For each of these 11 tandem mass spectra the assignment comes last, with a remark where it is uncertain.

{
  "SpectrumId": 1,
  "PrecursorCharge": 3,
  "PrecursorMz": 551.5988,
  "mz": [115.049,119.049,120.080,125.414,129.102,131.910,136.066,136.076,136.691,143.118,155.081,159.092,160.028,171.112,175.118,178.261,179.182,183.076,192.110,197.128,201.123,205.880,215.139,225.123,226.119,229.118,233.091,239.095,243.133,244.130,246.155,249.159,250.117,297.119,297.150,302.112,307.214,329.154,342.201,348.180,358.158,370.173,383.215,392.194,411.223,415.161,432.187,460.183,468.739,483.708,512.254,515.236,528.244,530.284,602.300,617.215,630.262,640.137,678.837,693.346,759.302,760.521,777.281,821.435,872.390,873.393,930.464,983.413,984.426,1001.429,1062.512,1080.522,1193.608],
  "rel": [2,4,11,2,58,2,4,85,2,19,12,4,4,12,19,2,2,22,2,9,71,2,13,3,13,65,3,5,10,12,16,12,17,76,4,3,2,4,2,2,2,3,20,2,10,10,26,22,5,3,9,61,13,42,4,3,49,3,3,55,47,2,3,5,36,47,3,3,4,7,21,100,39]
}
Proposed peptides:
1. [-18.0106]-EANYIGSDKYFHAR 0.75
Measured neutral mass: 1651.775 Da
Labelled peaks:
imm(F) 120.080
imm(Y) 136.076
int IG-CO 143.118
a2 155.081
int IG 171.112
y1 175.118
b2 183.076
y3(2+) 192.110
int DK 244.130
y2 246.155
b3 297.119
y3 383.215
y6(2+) 411.223
a4 432.187
b4 460.183
y7(2+) 468.739
y8(2+) 512.254
y4 530.284
y11(2+) 678.837
y5 693.346
y6 821.435
y9-H2O 1062.512
y9 1080.522
y10 1193.608

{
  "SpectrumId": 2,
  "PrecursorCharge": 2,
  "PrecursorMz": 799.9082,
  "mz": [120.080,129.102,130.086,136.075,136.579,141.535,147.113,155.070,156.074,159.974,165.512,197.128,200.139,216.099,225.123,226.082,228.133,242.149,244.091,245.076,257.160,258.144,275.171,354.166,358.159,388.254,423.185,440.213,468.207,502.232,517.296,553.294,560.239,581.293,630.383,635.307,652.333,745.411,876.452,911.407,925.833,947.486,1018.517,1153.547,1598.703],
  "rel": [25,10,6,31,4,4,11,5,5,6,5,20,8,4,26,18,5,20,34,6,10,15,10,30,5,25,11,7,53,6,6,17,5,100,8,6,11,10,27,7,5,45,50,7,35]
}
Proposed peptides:
1. [-18.0106]-ELENLAAMDLELQK 0.75
Measured neutral mass: 1597.802 Da
Labelled peaks:
y1-H2O 129.102
y1-NH3 130.086
y1 147.113
a2 197.128
int NL-CO 200.139
int EN-CO 216.099
b2 225.123
int EN-H2O 226.082
int NL 228.133
int LQ 242.149
int EN 244.091
y2-H2O 257.160
y2-NH3 258.144
y2 275.171
b3 354.166
int DLE 358.159
y3 388.254
a4 440.213
b4 468.207
y4 517.296
a5 553.294
b5 581.293
y5 630.383
b6-NH3 635.307
b6 652.333
y6 745.411
y7 876.452
y8 947.486
y9 1018.517

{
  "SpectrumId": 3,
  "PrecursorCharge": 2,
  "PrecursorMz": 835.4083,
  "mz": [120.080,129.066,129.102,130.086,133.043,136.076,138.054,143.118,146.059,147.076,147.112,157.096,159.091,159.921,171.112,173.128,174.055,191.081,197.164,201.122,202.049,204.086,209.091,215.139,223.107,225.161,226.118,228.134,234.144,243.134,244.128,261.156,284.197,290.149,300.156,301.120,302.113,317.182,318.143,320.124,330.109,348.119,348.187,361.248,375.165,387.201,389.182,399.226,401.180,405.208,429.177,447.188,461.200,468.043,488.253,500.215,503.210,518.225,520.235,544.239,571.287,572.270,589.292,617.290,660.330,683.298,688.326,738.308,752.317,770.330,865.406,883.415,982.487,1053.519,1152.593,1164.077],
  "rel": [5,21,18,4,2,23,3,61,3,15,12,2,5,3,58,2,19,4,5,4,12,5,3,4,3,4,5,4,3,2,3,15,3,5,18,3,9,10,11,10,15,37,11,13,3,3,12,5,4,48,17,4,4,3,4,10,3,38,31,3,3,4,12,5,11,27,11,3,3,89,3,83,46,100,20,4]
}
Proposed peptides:
1. GLEW[+31.9898]VAVISYDGSNK 0.90
Modified residues: dioxidation on W4
Bond coverage: 13 of 14
Measured neutral mass: 1668.802 Da
Labelled peaks:
y1-H2O 129.102
y1-NH3 130.086
imm(Y) 136.076
a2 143.118
y1 147.112
imm(W) 159.091
b2 171.112
int IS-CO 173.128
int IS 201.122
int LE-CO 215.139
int LE 243.134
y2-NH3 244.128
y2 261.156
int AVI 284.197
int W[+31.9898]V-CO 290.149
b3 300.156
int W[+31.9898]V 318.143
int EW[+31.9898]-CO 320.124
int EW[+31.9898]-H2O 330.109
int EW[+31.9898] 348.119
y3 348.187
y4-H2O 387.201
int W[+31.9898]VA 389.182
y4 405.208
int EW[+31.9898]V-H2O 429.177
int EW[+31.9898]V 447.188
int LEW[+31.9898] 461.200
int W[+31.9898]VAV 488.253
b4-H2O 500.215
y5-NH3 503.210
b4 518.225
y5 520.235
b5 617.290
a6 660.330
y6 683.298
b6 688.326
y7-H2O 752.317
y7 770.330
y8-H2O 865.406
y8 883.415
y9 982.487
y10 1053.519
y11 1152.593

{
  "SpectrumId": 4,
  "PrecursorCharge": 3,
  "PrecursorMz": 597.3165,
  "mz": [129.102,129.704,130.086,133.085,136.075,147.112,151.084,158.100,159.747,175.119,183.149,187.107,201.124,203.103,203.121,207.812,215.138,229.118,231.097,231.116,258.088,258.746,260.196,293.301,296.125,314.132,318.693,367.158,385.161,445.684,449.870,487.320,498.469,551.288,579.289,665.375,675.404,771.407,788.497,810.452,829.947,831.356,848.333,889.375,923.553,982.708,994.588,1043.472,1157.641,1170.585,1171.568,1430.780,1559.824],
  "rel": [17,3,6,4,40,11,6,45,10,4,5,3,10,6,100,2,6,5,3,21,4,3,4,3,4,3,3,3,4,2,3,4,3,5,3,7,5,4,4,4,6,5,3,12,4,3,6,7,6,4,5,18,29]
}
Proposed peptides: none found
Measured neutral mass: 1788.928 Da

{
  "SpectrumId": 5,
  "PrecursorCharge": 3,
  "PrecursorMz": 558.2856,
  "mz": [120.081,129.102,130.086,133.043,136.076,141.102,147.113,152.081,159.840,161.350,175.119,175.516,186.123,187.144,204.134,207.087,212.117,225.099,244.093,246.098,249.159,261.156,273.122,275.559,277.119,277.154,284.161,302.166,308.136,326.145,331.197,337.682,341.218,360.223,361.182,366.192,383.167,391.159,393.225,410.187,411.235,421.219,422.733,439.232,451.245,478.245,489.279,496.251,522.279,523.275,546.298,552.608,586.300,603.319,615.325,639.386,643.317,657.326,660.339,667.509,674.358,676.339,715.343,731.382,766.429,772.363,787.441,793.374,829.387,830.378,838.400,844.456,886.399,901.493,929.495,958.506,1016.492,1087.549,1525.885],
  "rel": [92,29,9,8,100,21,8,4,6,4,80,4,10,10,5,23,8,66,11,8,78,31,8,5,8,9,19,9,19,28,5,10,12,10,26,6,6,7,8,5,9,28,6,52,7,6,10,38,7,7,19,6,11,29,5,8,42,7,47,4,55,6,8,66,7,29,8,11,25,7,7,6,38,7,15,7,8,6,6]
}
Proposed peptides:
1. HSTIFENLANK[+57.0215]ADR 0.40
2. HSTIFE[+57.0215]NLANKADR 0.35
The doubt is over which residue is modified.
Measured neutral mass: 1671.835 Da
Labelled peaks (first sequence):
imm(F) 120.081
y1 175.119
b2-H2O 207.087
b2 225.099
int EN 244.093
y2-NH3 273.122
int FE 277.119
b3-H2O 308.136
b3 326.145
y3 361.182
y6(2+) 366.192
int FEN 391.159
a4 411.235
b4-H2O 421.219
y7(2+) 422.733
b4 439.232
y4 546.298
precursor-NH3(3+) 552.608
b5 586.300
y5-NH3 643.317
y5 660.339
y11(2+) 674.358
b6 715.343
y6 731.382
b7 829.387
y7 844.456
y8 958.506
y9 1087.549

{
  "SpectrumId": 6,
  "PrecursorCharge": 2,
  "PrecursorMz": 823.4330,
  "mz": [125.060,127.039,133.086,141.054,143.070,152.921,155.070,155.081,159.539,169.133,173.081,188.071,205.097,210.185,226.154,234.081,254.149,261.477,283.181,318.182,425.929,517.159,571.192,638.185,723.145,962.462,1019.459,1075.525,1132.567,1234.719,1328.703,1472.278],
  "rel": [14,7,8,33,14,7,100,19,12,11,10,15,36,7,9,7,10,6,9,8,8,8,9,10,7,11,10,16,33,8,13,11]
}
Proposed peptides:
1. GPEEEHLGILGPVIW 0.90
Modified residues: none
Bond coverage: 5 of 14
Protein: Ceruloplasmin (CP, P00450)
Measured neutral mass: 1644.851 Da
Labelled peaks:
b2 155.081
y1 205.097
int GPV 254.149
y2 318.182
b9 962.462
b11 1132.567
b13 1328.703

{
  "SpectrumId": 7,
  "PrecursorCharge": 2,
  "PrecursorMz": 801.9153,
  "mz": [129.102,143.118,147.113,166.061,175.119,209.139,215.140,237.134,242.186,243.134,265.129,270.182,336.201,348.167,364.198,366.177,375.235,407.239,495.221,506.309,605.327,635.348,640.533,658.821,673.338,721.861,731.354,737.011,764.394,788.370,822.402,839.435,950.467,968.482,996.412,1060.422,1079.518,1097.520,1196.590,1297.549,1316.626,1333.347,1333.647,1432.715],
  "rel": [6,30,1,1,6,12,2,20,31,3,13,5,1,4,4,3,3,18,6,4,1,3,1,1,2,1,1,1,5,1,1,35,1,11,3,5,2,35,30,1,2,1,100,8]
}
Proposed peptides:
1. [+57.0215]-LVHVEEPHTETVR 0.90
Modified residues: carbamidomethylation on the N-terminus
Bond coverage: 9 of 12
Protein: Alpha-2-macroglobulin (A2M, P01023)
Measured neutral mass: 1601.816 Da
Labelled peaks:
a1 143.118
y1 175.119
int VH-CO 209.139
int VH 237.134
a2 242.186
b2 270.182
int VHV 336.201
int HVE-H2O 348.167
int HVE 366.177
y3 375.235
b3 407.239
int HVEE 495.221
b4 506.309
y5 605.327
b5 635.348
y11-NH3(2+) 658.821
b6 764.394
y7-NH3 822.402
y7 839.435
y8-H2O 950.467
y8 968.482
y9-H2O 1079.518
y9 1097.520
y10 1196.590
y11-NH3 1316.626
y11 1333.647
y12 1432.715

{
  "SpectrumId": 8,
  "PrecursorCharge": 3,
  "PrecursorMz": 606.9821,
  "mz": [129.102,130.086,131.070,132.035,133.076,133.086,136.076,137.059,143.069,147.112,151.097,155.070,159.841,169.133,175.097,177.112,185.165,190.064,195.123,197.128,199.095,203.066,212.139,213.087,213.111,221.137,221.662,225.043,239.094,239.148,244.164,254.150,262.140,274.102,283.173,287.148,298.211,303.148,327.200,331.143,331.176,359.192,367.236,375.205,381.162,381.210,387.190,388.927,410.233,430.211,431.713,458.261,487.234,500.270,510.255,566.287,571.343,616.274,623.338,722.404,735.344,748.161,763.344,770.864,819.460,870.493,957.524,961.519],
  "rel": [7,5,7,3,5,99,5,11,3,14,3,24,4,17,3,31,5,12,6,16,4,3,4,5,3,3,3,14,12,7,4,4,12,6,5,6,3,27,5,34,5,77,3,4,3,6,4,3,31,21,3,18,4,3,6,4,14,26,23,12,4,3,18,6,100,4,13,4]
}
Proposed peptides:
1. [+57.0215]-C[+57.0215]LVGEFVSDALLVPDK 0.75
Measured neutral mass: 1817.924 Da
Labelled peaks:
y1-H2O 129.102
y1-NH3 130.086
y1 147.112
a1 190.064
y2 262.140
int SDA 274.102
int ALL 298.211
a2 303.148
b2 331.143
y3 359.192
int SDAL 387.190
b3 430.211
y4 458.261
b4 487.234
y5 571.343
b5 616.274
a6 735.344
b6 763.344
y8 870.493
y9 957.524

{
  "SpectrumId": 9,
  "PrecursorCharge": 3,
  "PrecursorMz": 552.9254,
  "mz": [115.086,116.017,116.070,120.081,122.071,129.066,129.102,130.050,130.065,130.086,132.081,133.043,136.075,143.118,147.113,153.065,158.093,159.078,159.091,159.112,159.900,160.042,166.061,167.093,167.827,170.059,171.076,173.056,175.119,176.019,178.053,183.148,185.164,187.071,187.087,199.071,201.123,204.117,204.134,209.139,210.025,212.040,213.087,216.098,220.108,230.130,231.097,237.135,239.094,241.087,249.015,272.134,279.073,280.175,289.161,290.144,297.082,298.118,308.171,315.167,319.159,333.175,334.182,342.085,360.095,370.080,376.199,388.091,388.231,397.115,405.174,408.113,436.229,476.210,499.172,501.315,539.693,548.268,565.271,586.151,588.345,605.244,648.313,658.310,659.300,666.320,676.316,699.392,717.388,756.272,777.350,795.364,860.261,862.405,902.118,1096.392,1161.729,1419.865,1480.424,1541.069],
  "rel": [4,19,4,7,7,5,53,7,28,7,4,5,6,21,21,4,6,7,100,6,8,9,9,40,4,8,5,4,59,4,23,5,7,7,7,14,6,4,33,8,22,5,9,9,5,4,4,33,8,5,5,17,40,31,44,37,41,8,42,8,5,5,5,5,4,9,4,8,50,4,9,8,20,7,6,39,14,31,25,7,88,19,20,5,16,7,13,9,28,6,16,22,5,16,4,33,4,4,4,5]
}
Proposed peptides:
1. H[+57.0215]IQETEWQSQEGK 0.45
2. [+57.0215]-HIQETEWQSQEGK 0.30
The doubt is over which residue is modified.
Measured neutral mass: 1655.754 Da
Labelled peaks (first sequence):
y1-H2O 129.102
y1-NH3 130.086
y1 147.113
imm(W) 159.091
y3(2+) 167.093
y2 204.134
a2 280.175
b2 308.171
y3-H2O 315.167
y3 333.175
b3 436.229
y5 548.268
b4 565.271
b5-H2O 648.313
y6-H2O 658.310
y6-NH3 659.300
b5 666.320
b6-H2O 777.350
b6 795.364
y7 862.405

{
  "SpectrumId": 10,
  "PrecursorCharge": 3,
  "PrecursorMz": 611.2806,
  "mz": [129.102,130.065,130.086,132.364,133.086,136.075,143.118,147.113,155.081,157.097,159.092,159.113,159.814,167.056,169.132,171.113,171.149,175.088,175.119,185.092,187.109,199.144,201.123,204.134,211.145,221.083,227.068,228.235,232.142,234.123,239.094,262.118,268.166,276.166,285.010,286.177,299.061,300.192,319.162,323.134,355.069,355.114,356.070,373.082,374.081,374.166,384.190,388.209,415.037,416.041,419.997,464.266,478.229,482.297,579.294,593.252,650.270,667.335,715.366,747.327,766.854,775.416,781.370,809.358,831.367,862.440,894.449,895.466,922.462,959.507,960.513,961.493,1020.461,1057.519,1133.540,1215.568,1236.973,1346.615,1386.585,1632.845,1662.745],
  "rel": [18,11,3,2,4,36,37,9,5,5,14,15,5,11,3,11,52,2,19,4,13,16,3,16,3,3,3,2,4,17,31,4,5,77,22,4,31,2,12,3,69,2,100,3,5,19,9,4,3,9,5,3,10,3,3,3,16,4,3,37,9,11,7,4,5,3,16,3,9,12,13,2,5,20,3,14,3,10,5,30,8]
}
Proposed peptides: no reliable match
Measured neutral mass: 1830.820 Da

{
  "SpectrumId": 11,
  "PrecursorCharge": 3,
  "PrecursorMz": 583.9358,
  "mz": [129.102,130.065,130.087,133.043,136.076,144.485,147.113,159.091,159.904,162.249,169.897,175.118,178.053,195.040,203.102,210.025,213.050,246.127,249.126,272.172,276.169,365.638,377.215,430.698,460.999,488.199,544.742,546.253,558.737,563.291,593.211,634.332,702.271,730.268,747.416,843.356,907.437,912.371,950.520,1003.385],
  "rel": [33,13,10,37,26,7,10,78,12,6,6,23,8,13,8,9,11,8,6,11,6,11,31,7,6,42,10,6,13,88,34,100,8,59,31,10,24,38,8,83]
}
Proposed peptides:
1. DN[-17.0265]GWHHIC[+57.0215]IAWTTR 0.70
Measured neutral mass: 1748.786 Da
Labelled peaks:
imm(C(cam)) 133.043
imm(W) 159.091
y1 175.118
b2-H2O 195.040
int TT 203.102
b2 213.050
y2 276.169
b6(2+) 365.638
y3 377.215
b9(2+) 558.737
y4 563.291
b5 593.211
y5 634.332
a6 702.271
b6 730.268
y6 747.416
b7 843.356
y7 907.437
b8 1003.385

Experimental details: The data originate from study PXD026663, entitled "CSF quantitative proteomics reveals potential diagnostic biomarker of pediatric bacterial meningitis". The sample under study is from Homo sapiens. Proteins were cut into peptides with trypsin. The measurements were made on Q Exactive. Fragment m/z values are singly charged equivalents where a charge could be assigned, and as recorded otherwise.